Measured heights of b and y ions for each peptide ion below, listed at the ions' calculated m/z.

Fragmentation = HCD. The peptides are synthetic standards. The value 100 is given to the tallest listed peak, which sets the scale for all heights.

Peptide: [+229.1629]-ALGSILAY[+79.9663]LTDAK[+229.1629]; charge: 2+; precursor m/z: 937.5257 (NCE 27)
301.207 Th / 26 (b1)
376.276 Th / 66 (y1)
414.291 Th / 37 (b2)
447.313 Th / 100 (y2)
558.345 Th / 21 (b4)
562.340 Th / 13 (y3)
663.387 Th / 14 (y4)
671.429 Th / 45 (b5)
784.513 Th / 29 (b6)
855.550 Th / 23 (b7)
1019.501 Th / 14 (y6)
1090.538 Th / 28 (y7)
1098.580 Th / 13 (b8)
1203.622 Th / 38 (y8)
1427.739 Th / 26 (b11)

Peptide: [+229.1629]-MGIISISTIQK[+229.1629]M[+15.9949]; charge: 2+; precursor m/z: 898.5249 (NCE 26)
361.211 Th / 38 (b1)
418.232 Th / 13 (b2)
523.311 Th / 20 (y2)
531.316 Th / 57 (b3)
644.400 Th / 67 (b4)
651.370 Th / 27 (y3)
731.432 Th / 26 (b5)
764.454 Th / 8 (y4)
816.002 Th / 100 (b11 2+)
844.516 Th / 61 (b6)
865.501 Th / 14 (y5)
931.548 Th / 20 (b7)
952.534 Th / 44 (y6)
1065.618 Th / 10 (y7)
1145.680 Th / 15 (b9)
1152.650 Th / 46 (y8)
1265.734 Th / 25 (y9)
1273.739 Th / 11 (b10)
1435.839 Th / 11 (y11)

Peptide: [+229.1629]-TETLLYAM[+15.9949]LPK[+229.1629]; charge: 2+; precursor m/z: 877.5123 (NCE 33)
331.218 Th / 9 (b1)
376.276 Th / 8 (y1)
460.260 Th / 16 (b2)
473.328 Th / 100 (y2)
561.308 Th / 17 (b3)
586.413 Th / 13 (y3)
674.392 Th / 30 (b4)
733.448 Th / 5 (y4)
787.476 Th / 36 (b5)
804.485 Th / 8 (y5)
950.540 Th / 15 (b6)
967.548 Th / 7 (y6)
1021.577 Th / 12 (b7)
1080.632 Th / 3 (y7)
1168.612 Th / 5 (b8)
1193.717 Th / 1 (y8)
1281.696 Th / 4 (b9)

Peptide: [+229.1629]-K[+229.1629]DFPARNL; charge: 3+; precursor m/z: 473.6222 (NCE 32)
132.102 Th / 4 (y1)
246.145 Th / 2 (y2)
285.672 Th / 1 (y5 2+)
294.218 Th / 6 (b1 2+)
351.731 Th / 100 (b2 2+)
425.265 Th / 30 (b3 2+)
473.792 Th / 15 (b4 2+)
509.310 Th / 18 (b5 2+)
570.336 Th / 11 (y5)
717.404 Th / 20 (y6)
832.431 Th / 2 (y7)

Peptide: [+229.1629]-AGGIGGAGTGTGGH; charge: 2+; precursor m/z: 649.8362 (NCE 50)
156.077 Th / 100 (y1)
213.098 Th / 24 (y2)
270.120 Th / 14 (y3)
301.207 Th / 13 (b1)
358.229 Th / 12 (b2)
371.167 Th / 4 (y4)
415.250 Th / 38 (b3)
428.189 Th / 2 (y5)
528.334 Th / 12 (b4)
585.356 Th / 13 (b5)
642.377 Th / 25 (b6)
713.414 Th / 7 (b7)
770.436 Th / 6 (b8)

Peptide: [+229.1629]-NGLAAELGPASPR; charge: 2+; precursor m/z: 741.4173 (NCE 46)
175.119 Th / 80 (y1)
272.172 Th / 55 (y2)
344.213 Th / 66 (b1)
359.204 Th / 20 (y3)
401.235 Th / 88 (b2)
430.241 Th / 5 (y4)
514.319 Th / 72 (b3)
527.294 Th / 15 (y5)
584.315 Th / 20 (y6)
585.356 Th / 98 (b4)
656.393 Th / 74 (b5)
697.399 Th / 31 (y7)
785.435 Th / 100 (b6)
826.442 Th / 7 (y8)
897.479 Th / 11 (y9)
898.520 Th / 16 (b7)
955.541 Th / 26 (b8)
968.516 Th / 14 (y10)
1138.621 Th / 8 (y12)

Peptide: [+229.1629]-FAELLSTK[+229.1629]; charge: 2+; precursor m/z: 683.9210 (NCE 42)
376.276 Th / 44 (y1)
377.239 Th / 67 (b1)
448.276 Th / 41 (b2)
477.323 Th / 31 (y2)
564.355 Th / 52 (y3)
577.318 Th / 100 (b3)
677.440 Th / 27 (y4)
690.402 Th / 55 (b4)
790.524 Th / 16 (y5)
803.486 Th / 25 (b5)
890.518 Th / 9 (b6)
919.566 Th / 5 (y6)
990.603 Th / 2 (y7)

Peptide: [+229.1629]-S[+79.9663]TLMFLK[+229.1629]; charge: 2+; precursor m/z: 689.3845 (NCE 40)
376.276 Th / 100 (y1)
397.169 Th / 25 (b1)
489.360 Th / 54 (y2)
498.216 Th / 3 (b2)
611.300 Th / 8 (b3)
636.428 Th / 62 (y3)
742.341 Th / 11 (b4)
767.469 Th / 39 (y4)
880.553 Th / 16 (y5)
889.409 Th / 5 (b5)
981.600 Th / 17 (y6)

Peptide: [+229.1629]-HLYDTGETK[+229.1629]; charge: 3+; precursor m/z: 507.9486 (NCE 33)
184.118 Th / 2 (b1 2+)
239.165 Th / 9 (y2 2+)
240.660 Th / 7 (b2 2+)
322.192 Th / 9 (b3 2+)
367.229 Th / 46 (b1)
376.276 Th / 72 (y1)
379.705 Th / 65 (b4 2+)
382.721 Th / 3 (y5 2+)
430.229 Th / 13 (b5 2+)
458.740 Th / 21 (b6 2+)
477.323 Th / 100 (y2)
480.313 Th / 69 (b2)
523.261 Th / 9 (b7 2+)
606.366 Th / 23 (y3)
643.377 Th / 25 (b3)
663.387 Th / 52 (y4)
758.403 Th / 32 (b4)
764.435 Th / 15 (y5)
859.451 Th / 5 (b5)
879.462 Th / 13 (y6)
916.473 Th / 11 (b6)
1045.515 Th / 4 (b7)

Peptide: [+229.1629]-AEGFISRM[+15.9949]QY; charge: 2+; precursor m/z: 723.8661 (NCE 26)
301.207 Th / 50 (b1)
310.140 Th / 14 (y2)
430.250 Th / 79 (b2)
457.175 Th / 14 (y3)
487.271 Th / 21 (b3)
495.782 Th / 71 (b7 2+)
569.300 Th / 29 (b8 2+)
633.329 Th / 71 (b9 2+)
634.340 Th / 57 (b4)
700.308 Th / 21 (y5)
747.424 Th / 100 (b5)
813.392 Th / 14 (y6)
834.456 Th / 36 (b6)
990.557 Th / 14 (b7)
1017.482 Th / 50 (y8)
1146.525 Th / 29 (y9)

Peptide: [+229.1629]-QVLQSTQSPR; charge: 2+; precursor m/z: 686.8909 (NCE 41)
175.119 Th / 35 (y1)
272.172 Th / 31 (y2)
358.229 Th / 100 (b1)
359.204 Th / 9 (y3)
457.297 Th / 66 (b2)
487.262 Th / 7 (y4)
570.381 Th / 55 (b3)
588.310 Th / 9 (y5)
675.342 Th / 16 (y6)
698.440 Th / 38 (b4)
785.472 Th / 18 (b5)
803.401 Th / 18 (y7)
886.520 Th / 13 (b6)
916.485 Th / 33 (y8)
1014.578 Th / 11 (b7)
1015.553 Th / 35 (y9)
1101.610 Th / 4 (b8)

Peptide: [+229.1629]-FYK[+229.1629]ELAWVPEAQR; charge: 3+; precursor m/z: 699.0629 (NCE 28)
175.119 Th / 29 (y1)
374.215 Th / 43 (y3)
513.805 Th / 43 (b4 2+)
570.347 Th / 43 (b5 2+)
600.310 Th / 71 (y5)
605.865 Th / 71 (b6 2+)
698.905 Th / 100 (b7 2+)
748.439 Th / 86 (b8 2+)
859.975 Th / 14 (y12 2+)
861.487 Th / 29 (b10 2+)
885.458 Th / 29 (y7)
956.495 Th / 29 (y8)
1069.579 Th / 14 (y9)

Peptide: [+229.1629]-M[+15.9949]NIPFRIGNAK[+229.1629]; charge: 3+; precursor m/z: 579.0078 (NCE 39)
366.234 Th / 8 (y5 2+)
376.276 Th / 64 (y1)
377.206 Th / 8 (b1)
444.285 Th / 8 (y6 2+)
447.313 Th / 38 (y2)
491.249 Th / 26 (b2)
502.781 Th / 5 (b6 2+)
561.356 Th / 28 (y3)
566.345 Th / 69 (y8 2+)
604.333 Th / 36 (b3)
618.377 Th / 100 (y4)
622.887 Th / 23 (y9 2+)
679.909 Th / 69 (y10 2+)
731.461 Th / 54 (y5)
1131.684 Th / 8 (y8)
1359.740 Th / 10 (b10)

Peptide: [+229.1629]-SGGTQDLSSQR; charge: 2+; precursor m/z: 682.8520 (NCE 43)
175.119 Th / 53 (y1)
303.178 Th / 8 (y2)
317.202 Th / 18 (b1)
374.224 Th / 7 (b2)
390.210 Th / 6 (y3)
431.245 Th / 14 (b3)
477.242 Th / 10 (y4)
532.293 Th / 16 (b4)
590.326 Th / 84 (y5)
660.351 Th / 16 (b5)
705.353 Th / 7 (y6)
775.378 Th / 100 (b6)
833.411 Th / 5 (y7)
888.462 Th / 11 (b7)
975.494 Th / 8 (b8)
991.480 Th / 3 (y9)
1048.502 Th / 10 (y10)
1062.526 Th / 3 (b9)